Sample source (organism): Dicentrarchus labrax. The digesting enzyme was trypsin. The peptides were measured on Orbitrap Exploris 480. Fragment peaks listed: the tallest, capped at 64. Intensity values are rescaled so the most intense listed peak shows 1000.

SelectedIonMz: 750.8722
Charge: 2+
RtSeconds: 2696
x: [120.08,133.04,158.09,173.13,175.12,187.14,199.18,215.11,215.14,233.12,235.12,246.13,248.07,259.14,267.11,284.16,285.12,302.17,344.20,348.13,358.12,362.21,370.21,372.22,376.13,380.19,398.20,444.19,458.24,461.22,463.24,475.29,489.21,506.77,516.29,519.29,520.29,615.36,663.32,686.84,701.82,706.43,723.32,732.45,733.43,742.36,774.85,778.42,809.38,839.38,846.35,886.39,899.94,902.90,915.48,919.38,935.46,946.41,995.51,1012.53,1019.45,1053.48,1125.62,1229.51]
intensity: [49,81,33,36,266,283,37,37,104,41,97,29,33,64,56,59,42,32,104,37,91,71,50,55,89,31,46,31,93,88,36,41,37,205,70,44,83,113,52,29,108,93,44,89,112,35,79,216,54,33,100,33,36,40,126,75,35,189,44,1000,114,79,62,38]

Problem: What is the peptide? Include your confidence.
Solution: {"AGSC[Carbamidomethyl]LPHYVQNVR": 0.99}

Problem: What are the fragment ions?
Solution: 175.12 = y1; 516.29 = y4; 615.36 = y5; 778.42 = y6; 915.48 = y7; 458.24 = y7(2+); 1012.53 = y8; 506.77 = y8(2+); 1125.62 = y9; 686.84 = y11(2+); 376.13 = b4; 489.21 = b5; 723.32 = b7; 886.39 = b8; 158.09 = y1-NH3; 995.51 = y8-NH3; 358.12 = b4-H2O; 348.13 = a4; 461.22 = a5; 742.36 = p-NH3(2+); 235.12 = int PH; 248.07 = int SC[Carbamidomethyl]; 133.04 = C(cam) immonium